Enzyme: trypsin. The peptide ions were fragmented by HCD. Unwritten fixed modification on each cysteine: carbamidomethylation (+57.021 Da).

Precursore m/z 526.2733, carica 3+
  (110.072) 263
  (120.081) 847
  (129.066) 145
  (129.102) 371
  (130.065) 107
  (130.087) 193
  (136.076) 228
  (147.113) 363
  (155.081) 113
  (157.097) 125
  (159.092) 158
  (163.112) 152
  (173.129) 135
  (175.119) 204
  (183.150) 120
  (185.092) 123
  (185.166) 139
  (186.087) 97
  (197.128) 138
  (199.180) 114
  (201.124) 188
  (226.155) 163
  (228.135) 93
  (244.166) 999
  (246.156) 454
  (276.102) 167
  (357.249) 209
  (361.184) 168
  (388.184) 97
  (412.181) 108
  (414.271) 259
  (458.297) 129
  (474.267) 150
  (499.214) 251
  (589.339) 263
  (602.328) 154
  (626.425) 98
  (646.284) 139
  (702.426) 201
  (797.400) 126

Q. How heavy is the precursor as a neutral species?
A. 1575.798 Da, obtained as 3 × (m/z − 1.00728).

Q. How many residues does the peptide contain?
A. The peptide is 14 residues long.

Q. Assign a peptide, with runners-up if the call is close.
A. SPEGQFTQLMTLPK
Estimated confidence: 99%

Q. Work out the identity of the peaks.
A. 120.081: imm. F, 129.102: y1-H2O, 130.087: y1-NH3, 147.113: y1, 157.097: a2, 185.092: b2, 186.087: internal GQ, 226.155: y2-H2O, 244.166: y2, 357.249: y3, 412.181: internal PEGQ, 458.297: y4, 499.214: b5, 589.339: y5, 646.284: b6, 702.426: y6

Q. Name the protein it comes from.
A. Phosphatidate cytidylyltransferase, mitochondrial (TAMM41, Q96BW9), residues 240 to 253.

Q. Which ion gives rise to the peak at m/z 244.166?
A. The peak at m/z 244.166 belongs to y2, i.e. the last 2 residues (PK), charge 1+.